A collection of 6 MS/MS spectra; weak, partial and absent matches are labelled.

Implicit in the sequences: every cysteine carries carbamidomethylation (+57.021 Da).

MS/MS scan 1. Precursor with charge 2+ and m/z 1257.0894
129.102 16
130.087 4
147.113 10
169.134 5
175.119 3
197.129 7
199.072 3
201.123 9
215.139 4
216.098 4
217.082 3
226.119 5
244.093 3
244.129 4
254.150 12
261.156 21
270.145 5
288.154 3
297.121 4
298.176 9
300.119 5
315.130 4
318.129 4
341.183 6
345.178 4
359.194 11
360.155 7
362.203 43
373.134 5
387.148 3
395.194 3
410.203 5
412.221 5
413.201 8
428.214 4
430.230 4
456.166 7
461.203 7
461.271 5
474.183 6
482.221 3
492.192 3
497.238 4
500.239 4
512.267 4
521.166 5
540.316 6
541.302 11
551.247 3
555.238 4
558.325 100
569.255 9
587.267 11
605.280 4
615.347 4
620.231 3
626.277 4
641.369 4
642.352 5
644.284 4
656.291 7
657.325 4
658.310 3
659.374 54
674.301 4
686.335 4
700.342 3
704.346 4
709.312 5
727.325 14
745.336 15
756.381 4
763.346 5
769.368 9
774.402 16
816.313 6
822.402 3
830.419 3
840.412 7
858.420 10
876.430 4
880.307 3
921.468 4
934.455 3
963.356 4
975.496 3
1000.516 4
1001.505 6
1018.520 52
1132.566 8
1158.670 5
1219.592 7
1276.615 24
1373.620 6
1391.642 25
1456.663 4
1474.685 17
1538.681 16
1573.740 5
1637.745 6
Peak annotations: 129.102 [y1-H2O] | 130.087 [y1-NH3] | 147.113 [y1] | 169.134 [PV-CO internal] | 197.129 [PV internal] | 199.072 [SE-H2O internal] | 201.123 [SI internal] | 215.139 [TL internal] | 216.098 [TN internal] | 217.082 [SE internal] | 244.129 [y2-NH3] | 254.150 [b3-H2O] | 261.156 [y2] | 270.145 [SIS-H2O internal] | 288.154 [SIS internal] | 298.176 [TPV internal] | 300.119 [SET-H2O internal] | 318.129 [SET internal] | 341.183 [b4-H2O] | 345.178 [y3-NH3] | 359.194 [b4] | 360.155 [PFD internal] | 362.203 [y3] | 412.221 [PVTN internal] | 413.201 [DTPV internal] | 428.214 [b5-H2O] | 461.203 [PFDT internal] | 461.271 [y4] | 540.316 [y5-H2O] | 541.302 [y5-NH3] | 558.325 [y5] | 642.352 [y6-NH3] | 644.284 [b7-H2O] | 657.325 [PFDTPV internal] | 659.374 [y6] | 745.336 [b8-H2O] | 756.381 [y7-H2O] | 763.346 [b8] | 774.402 [y7] | 858.420 [b9-H2O] | 876.430 [b9] | 921.468 [y8] | 975.496 [b10] | 1000.516 [y9-H2O] | 1018.520 [y9] | 1132.566 [y10] | 1219.592 [y11] | 1276.615 [y12] | 1373.620 [y13-H2O] | 1391.642 [y13] | 1474.685 [y14-CH4SO] | 1538.681 [y14] | 1573.740 [y15-CH4SO] | 1637.745 [y15]
Sequences that fit:
1) ASISSSETLVM[Oxidation]N[Deamidated]GSNPFDTPVTNK | 0.99
Modified residues: oxidation on M11 and deamidation on N12
Bonds covered: 17 of 23

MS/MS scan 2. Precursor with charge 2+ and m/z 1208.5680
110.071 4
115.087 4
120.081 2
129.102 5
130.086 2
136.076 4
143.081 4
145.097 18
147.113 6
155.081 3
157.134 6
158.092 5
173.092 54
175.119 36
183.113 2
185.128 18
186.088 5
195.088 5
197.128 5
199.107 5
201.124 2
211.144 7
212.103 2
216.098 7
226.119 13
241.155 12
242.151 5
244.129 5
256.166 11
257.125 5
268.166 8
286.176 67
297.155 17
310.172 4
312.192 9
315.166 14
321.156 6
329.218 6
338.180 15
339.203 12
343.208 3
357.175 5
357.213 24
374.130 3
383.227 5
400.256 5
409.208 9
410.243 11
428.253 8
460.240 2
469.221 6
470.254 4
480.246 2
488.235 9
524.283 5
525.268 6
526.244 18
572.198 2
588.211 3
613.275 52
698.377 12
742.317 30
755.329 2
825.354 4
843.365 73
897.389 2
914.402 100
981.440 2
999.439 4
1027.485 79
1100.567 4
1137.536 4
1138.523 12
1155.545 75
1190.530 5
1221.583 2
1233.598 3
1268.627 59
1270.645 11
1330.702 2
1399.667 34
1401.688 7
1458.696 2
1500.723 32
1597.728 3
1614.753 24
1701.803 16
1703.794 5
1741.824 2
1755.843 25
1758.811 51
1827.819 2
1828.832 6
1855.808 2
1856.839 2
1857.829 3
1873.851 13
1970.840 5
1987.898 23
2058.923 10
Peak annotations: 115.087 [AA-CO internal] | 136.076 [Imm-Y] | 143.081 [AA internal] | 145.097 [a2] | 155.081 [b2-H2O] | 157.134 [AL-CO internal] | 158.092 [y1-NH3] | 173.092 [b2] | 175.119 [y1] | 185.128 [AL internal] | 186.088 [AN internal] | 216.098 [NT internal] | 242.151 [LQ internal] | 256.166 [ALA internal] | 257.125 [AAN internal] | 268.166 [b3-H2O] | 286.176 [b3] | 321.156 [y2-NH3] | 329.218 [a4] | 338.180 [y2] | 339.203 [b4-H2O] | 357.213 [b4] | 374.130 [NN[Deamidated]GS internal] | 400.256 [a5] | 410.243 [b5-H2O] | 428.253 [b5] | 469.221 [y3] | 524.283 [b6-H2O] | 525.268 [b6-NH3] | 526.244 [y4] | 613.275 [y5] | 742.317 [y6] | 825.354 [y7-H2O] | 843.365 [y7] | 914.402 [y8] | 999.439 [b11-NH3] | 1027.485 [y9] | 1137.536 [y10-H2O] | 1138.523 [y10-NH3] | 1155.545 [y10] | 1268.627 [y11] | 1399.667 [y12] | 1500.723 [y13] | 1597.728 [y14-NH3] | 1614.753 [y14] | 1701.803 [y15] | 1758.811 [y16] | 1873.851 [y17] | 1970.840 [y18-NH3] | 1987.898 [y18] | 2058.923 [y19]
Sequences that fit:
1) TALAANN[Deamidated]GSNTMLQLATESGMYR selected as M+1 | 0.90
Modified residues: deamidation on N7
Bonds covered: 21 of 22

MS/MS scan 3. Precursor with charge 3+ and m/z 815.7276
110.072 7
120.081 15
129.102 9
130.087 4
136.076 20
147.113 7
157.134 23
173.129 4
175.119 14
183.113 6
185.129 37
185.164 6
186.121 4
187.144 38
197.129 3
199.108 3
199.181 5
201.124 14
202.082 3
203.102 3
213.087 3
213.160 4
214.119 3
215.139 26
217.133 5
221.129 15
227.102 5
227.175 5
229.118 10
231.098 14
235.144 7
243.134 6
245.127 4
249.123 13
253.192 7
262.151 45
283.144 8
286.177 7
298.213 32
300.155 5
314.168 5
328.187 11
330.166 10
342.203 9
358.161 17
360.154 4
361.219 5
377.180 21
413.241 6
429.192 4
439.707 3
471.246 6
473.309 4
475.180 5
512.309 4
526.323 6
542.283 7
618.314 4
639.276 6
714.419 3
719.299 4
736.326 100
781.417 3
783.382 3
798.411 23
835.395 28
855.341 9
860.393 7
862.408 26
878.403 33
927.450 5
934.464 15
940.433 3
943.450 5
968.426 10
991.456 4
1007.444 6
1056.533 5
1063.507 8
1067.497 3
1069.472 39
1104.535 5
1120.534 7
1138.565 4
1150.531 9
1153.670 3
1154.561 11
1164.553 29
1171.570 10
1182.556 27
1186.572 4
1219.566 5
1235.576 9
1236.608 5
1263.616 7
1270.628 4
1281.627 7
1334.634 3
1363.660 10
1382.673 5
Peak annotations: 110.072 [Imm-H] | 120.081 [Imm-F] | 157.134 [IA-CO internal] | 173.129 [VT-CO internal] | 175.119 [y1] | 183.113 [VT-H2O internal] | 185.129 [IA internal] | 185.164 [IV-CO internal] | 187.144 [a2] | 197.129 [b2-H2O] | 201.124 [VT internal] | 203.102 [TE-CO internal] | 213.087 [TE-H2O internal] | 213.160 [IV internal] | 215.139 [b2] | 229.118 [EV internal] | 231.098 [TE internal] | 245.127 [y2-NH3] | 262.151 [y2] | 286.177 [b3] | 328.187 [EVV internal] | 330.166 [VTE internal] | 360.154 [y3-NH3] | 377.180 [y3] | 475.180 [y4-NH3] | 639.276 [y5] | 719.299 [y6-NH3] | 736.326 [y6] | 783.382 [b7] | 835.395 [y7] | 934.464 [y8] | 1063.507 [y9] | 1069.472 [b10] | 1154.561 [a11] | 1164.553 [y10] | 1182.556 [b11] | 1263.616 [y11] | 1281.627 [b12] | 1382.673 [b13]
Sequences that fit:
1) TIAMQHTN[Deamidated]GNIVTEVVPFDDSR | 0.70
2) TIAMQHTNGN[Deamidated]IVTEVVPFDDSR | 0.30

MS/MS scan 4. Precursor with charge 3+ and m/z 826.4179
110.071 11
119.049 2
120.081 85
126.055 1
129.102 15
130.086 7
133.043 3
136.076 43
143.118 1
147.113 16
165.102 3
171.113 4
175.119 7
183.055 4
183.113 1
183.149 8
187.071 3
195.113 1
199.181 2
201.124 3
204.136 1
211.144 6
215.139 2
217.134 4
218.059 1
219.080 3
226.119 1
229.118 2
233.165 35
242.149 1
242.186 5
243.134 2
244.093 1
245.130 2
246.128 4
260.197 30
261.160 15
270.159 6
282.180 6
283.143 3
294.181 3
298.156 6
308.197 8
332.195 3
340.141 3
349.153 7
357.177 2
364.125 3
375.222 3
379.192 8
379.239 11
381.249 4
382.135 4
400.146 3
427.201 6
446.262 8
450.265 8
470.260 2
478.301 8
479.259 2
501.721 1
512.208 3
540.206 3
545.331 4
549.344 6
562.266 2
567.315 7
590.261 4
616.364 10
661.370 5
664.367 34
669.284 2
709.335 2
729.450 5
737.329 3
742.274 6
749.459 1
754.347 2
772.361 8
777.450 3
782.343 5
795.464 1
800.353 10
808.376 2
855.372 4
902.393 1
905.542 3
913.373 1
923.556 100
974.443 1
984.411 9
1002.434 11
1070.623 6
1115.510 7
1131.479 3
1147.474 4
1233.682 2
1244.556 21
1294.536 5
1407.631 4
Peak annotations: 110.071 [Imm-H] | 120.081 [Imm-F] | 129.102 [y1-H2O] | 130.086 [y1-NH3] | 136.076 [Imm-Y] | 143.118 [AV-CO internal] | 147.113 [y1] | 171.113 [AV internal] | 183.149 [PL-CO internal] | 187.071 [AD internal] | 195.113 [PP internal] | 201.124 [DL-CO internal] | 211.144 [PL internal] | 215.139 [LE-CO internal] | 217.134 [FP-CO internal] | 229.118 [DL internal] | 233.165 [a2] | 242.149 [AVA internal] | 242.186 [y2-H2O] | 243.134 [LE internal] | 245.130 [FP internal] | 260.197 [y2] | 261.160 [b2] | 282.180 [PLA internal] | 308.197 [PPL internal] | 332.195 [b3] | 340.141 [HW[Oxidation] internal] | 357.177 [AVAD internal] | 375.222 [y3] | 381.249 [PLAV internal] | 446.262 [y4] | 478.301 [PPLAV internal] | 501.721 [b8 2+] | 545.331 [y5] | 567.315 [PLAVAD internal] | 616.364 [y6] | 729.450 [y7] | 772.361 [a7] | 782.343 [b7-H2O] | 800.353 [b7] | 905.542 [y9-H2O] | 923.556 [y9] | 984.411 [b8-H2O] | 1002.434 [b8] | 1070.623 [y10] | 1115.510 [b9] | 1233.682 [y11] | 1244.556 [b10] | 1407.631 [b11]
Sequences that fit:
1) LFADESHW[Oxidation]LEYFPPLAVADLK | 0.75

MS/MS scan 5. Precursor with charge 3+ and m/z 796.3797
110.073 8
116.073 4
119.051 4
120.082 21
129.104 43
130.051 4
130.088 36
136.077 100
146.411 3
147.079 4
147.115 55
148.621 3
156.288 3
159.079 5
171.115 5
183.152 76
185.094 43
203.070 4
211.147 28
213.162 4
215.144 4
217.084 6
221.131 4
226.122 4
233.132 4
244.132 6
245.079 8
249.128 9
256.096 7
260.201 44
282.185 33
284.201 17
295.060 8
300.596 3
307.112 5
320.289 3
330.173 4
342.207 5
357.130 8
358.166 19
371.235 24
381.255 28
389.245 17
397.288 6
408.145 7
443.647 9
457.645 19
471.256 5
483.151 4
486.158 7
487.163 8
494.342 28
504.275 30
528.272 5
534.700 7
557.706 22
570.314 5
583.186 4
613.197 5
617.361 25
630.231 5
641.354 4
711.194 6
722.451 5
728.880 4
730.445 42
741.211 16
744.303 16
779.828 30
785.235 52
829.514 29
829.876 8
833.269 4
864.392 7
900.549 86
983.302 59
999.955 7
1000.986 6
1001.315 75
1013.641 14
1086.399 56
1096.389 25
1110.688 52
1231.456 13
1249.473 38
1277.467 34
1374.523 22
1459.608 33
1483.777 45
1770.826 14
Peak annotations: 129.104 [y1-H2O] | 130.088 [y1-NH3] | 136.077 [Imm-Y] | 147.115 [y1] | 159.079 [AS internal] | 171.115 [AV internal] | 183.152 [PI-CO internal] | 203.070 [SD internal] | 211.147 [PI internal] | 213.162 [VL internal] | 217.084 [TD internal] | 245.079 [DE internal] | 260.201 [y2] | 282.185 [PIA internal] | 284.201 [IAV internal] | 342.207 [LID internal] | 358.166 [IDE internal] | 371.235 [y3-H2O] | 381.255 [PIAV internal] | 389.245 [y3] | 397.288 [IAVL internal] | 494.342 [PIAVL internal] | 504.275 [y4] | 617.361 [y5] | 730.445 [y6] | 785.235 [b8] | 829.514 [y7] | 900.549 [y8] | 983.302 [b10-H2O] | 1001.315 [b10] | 1013.641 [y9] | 1096.389 [b11-H2O] | 1110.688 [y10] | 1249.473 [a12] | 1277.467 [b12] | 1374.523 [b13] | 1770.826 [b17]
Sequences that fit:
1) AASDS[Phospho]GTDESLYPIAVLIDELK | 0.45
2) AAS[Phospho]DSGTDESLYPIAVLIDELK | 0.35
3) AASDSGT[Phospho]DESLYPIAVLIDELK | 0.10

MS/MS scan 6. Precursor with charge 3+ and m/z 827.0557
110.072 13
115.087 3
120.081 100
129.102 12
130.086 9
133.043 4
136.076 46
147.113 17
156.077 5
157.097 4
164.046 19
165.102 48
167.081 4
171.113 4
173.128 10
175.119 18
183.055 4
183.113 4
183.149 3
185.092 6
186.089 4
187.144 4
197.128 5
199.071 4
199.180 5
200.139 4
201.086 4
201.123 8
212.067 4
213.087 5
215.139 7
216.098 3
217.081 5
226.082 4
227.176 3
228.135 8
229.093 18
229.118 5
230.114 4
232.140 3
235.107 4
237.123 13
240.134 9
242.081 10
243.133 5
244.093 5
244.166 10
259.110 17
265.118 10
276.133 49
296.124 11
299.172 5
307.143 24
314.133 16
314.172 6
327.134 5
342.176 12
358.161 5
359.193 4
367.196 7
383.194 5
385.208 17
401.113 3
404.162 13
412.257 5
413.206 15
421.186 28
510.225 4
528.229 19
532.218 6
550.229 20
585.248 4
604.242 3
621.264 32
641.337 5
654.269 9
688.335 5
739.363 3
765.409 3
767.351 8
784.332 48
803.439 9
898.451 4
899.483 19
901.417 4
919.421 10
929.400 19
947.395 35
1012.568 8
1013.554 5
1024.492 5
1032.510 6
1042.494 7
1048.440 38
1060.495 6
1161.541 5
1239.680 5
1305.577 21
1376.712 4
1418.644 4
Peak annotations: 120.081 [Imm-F] | 129.102 [y1-H2O] | 130.086 [y1-NH3] | 133.043 [Imm-C(cam)] | 136.076 [Imm-Y] | 147.113 [y1] | 157.097 [PS-CO internal] | 167.081 [PS-H2O internal] | 171.113 [LG internal] | 173.128 [SL-CO internal] | 183.113 [SL-H2O internal] | 185.092 [PS internal] | 187.144 [IT-CO internal] | 197.128 [IT-H2O internal] | 199.071 [SE-H2O internal] | 199.180 [LL-CO internal] | 201.086 [AE internal] | 201.123 [SL internal] | 215.139 [IT internal] | 216.098 [EN-CO internal] | 217.081 [SE internal] | 226.082 [EN-H2O internal] | 227.176 [LL internal] | 229.118 [EV internal] | 235.107 [YA internal] | 237.123 [TY-CO internal] | 244.093 [EN internal] | 259.110 [b2-NH3] | 265.118 [TY internal] | 276.133 [b2] | 296.124 [PSE-H2O internal] | 307.143 [y2] | 314.133 [PSE internal] | 327.134 [YY internal] | 359.193 [GSIT internal] | 404.162 [y3-NH3] | 413.206 [PSEV internal] | 421.186 [y3] | 528.229 [PSEVD internal] | 532.218 [y4-H2O] | 550.229 [y4] | 585.248 [PSEVDG internal] | 604.242 [y5-NH3] | 621.264 [y5] | 688.335 [b6] | 784.332 [y6] | 929.400 [b9-H2O] | 1042.494 [b10-H2O] | 1048.440 [y8] | 1060.495 [b10] | 1305.577 [y11]
Sequences that fit:
1) FQPSEVDGSLLGSITYYAENCK selected as M+1 | 0.99
Modified residues: only the fixed ones
Bonds covered: 11 of 21

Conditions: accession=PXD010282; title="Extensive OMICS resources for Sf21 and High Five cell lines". Species listed for the study: Spodoptera frugiperda and Trichoplusia ni. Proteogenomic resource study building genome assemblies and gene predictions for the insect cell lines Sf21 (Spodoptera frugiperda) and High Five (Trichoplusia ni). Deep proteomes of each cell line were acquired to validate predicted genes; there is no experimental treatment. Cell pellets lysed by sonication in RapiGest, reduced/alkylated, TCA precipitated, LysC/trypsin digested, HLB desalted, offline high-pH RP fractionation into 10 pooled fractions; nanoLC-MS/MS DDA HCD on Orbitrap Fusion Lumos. The sample was digested using trypsin. Peaks come from MaxQuant's processed lists, in which most multiply charged fragments are given as 1+.